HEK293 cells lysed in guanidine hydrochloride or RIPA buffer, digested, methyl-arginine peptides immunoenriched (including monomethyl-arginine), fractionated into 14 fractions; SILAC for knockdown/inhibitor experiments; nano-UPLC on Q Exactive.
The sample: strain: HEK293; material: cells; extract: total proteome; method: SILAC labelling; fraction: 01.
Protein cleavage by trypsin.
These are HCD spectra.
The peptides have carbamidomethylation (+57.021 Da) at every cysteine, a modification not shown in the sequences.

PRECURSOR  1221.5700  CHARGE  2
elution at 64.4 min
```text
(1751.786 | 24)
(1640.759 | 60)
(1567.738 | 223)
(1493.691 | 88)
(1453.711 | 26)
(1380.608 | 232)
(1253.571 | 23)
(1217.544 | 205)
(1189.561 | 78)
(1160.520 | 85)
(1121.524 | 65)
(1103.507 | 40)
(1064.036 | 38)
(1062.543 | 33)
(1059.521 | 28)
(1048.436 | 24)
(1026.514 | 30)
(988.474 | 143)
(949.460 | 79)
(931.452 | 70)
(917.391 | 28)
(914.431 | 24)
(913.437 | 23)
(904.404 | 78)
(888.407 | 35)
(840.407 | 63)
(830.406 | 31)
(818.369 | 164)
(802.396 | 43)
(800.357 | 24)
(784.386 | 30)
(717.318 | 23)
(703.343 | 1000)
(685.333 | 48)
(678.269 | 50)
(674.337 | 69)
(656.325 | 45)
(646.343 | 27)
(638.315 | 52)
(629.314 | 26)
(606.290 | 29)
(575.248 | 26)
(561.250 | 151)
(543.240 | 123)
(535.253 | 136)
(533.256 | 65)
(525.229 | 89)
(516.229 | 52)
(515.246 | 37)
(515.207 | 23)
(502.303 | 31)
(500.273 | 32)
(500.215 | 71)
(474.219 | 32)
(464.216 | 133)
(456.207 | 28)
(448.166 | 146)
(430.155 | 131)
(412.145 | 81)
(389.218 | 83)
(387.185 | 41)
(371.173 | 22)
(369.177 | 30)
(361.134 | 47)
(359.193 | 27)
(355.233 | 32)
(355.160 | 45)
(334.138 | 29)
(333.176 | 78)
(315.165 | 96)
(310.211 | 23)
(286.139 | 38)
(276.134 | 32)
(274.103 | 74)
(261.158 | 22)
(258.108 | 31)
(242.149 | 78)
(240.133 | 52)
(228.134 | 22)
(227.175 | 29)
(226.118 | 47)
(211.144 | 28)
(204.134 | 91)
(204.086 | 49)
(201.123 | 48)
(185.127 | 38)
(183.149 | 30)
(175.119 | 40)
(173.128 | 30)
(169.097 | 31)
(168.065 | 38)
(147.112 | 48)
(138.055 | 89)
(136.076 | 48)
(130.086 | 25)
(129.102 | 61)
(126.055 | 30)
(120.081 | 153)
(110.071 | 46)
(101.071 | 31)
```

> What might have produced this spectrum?
SSTGDIIQFIYGGDGLDPAAMEGK, probability 99%

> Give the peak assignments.
y1 147.112; y2 204.134; y3 333.176; y4 464.216; y5 535.253; y6 606.290; y7 703.343; y8 818.369; y9 931.452; y10 988.474; y11 1103.507; y12 1160.520; y13 1217.544; y14 1380.608; y15 1493.691; y16 1640.759; b5 448.166; b6 561.250; b7 674.337; b8 802.396; b9 949.460; b10 1062.543; y1-18 129.102; y1-17 130.086; y3-18 315.165; y7-18 685.333; y8-18 800.357; y9-18 913.437; y9-17 914.431; y17-17 1751.786; b3-18 258.108; b5-18 430.155; b6-18 543.240; b7-18 656.325; b8-18 784.386; a6 533.256; a7 646.343; internal-PA 169.097; internal-II 227.175; internal-PAA 240.133; internal-IQ 242.149; internal-FI 261.158; internal-TGD 274.103; internal-QF 276.134; internal-GDI 286.139; internal-DPAA 355.160; internal-IIQ 355.233; internal-STGD 361.134; internal-PAAM 371.173; internal-TGDI 387.185; internal-IQF 389.218; internal-PAAME 500.215; internal-IIQF 502.303; imm. Q 101.071; imm. F 120.081; imm. Y 136.076

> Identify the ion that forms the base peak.
Identity of m/z 703.343: y7 - the last 7 residues (PAAMEGK), charge 1+.